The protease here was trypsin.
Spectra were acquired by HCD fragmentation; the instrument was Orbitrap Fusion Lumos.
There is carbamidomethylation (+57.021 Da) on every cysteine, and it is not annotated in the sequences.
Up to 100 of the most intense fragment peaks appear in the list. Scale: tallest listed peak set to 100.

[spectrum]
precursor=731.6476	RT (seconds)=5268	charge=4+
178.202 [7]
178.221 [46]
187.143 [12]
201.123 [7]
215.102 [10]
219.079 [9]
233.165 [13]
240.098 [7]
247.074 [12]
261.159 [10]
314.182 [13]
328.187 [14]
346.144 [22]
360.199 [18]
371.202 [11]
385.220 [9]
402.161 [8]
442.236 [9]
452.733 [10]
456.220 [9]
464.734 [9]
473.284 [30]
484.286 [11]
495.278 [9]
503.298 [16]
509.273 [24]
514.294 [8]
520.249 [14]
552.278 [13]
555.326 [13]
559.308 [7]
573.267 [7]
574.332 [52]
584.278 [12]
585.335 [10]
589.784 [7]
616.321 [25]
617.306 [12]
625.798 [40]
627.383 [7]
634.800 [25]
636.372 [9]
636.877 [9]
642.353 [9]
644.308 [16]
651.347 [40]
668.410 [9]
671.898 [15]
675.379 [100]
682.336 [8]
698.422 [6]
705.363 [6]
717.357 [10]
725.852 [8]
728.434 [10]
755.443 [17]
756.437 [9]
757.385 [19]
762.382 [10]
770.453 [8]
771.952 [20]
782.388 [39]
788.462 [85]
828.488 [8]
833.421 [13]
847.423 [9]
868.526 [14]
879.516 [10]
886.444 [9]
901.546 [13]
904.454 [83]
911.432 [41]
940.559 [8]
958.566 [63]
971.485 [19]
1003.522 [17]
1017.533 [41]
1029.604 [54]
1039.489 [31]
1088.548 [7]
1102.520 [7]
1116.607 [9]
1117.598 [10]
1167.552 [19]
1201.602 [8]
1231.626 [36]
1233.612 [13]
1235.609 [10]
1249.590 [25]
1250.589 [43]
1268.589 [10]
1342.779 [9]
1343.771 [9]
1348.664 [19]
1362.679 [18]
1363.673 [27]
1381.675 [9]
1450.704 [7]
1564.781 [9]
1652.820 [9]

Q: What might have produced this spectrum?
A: TAIHEVMEQQTISIAK(gg)AGILTTLNAR (99%)

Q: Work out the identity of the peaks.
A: 360.199 y3; 473.284 y4; 574.332 y5; 675.379 y6; 788.462 y7; 901.546 y8; 958.566 y9; 1029.604 y10; 636.372 y11++; 1342.779 y12; 671.898 y12++; 728.434 y13++; 771.952 y14++; 828.488 y15++; 552.278 b5; 651.347 b6; 782.388 b7; 911.432 b8; 456.220 b8++; 1039.489 b9; 520.249 b9++; 1167.552 b10; 584.278 b10++; 1268.589 b11; 634.800 b11++; 1381.675 b12; 1652.820 b15; 770.453 y7-H2O; 940.559 y9-H2O; 1250.589 b11-H2O; 625.798 b11-H2O++; 1363.673 b12-H2O; 682.336 b12-H2O++; 1450.704 b13-H2O; 725.852 b13-H2O++; 1564.781 b14-NH3; 201.123 internal-IS; 314.182 internal-AK(gg); 371.202 internal-K(gg)AG; 385.220 internal-AK(gg)A; 484.286 internal-K(gg)AGI; 636.877 y11++ iso1; 1343.771 y12 iso1

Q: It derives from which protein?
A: DNA replication licensing factor MCM7 (MCM7, P33993), residues 456 to 481.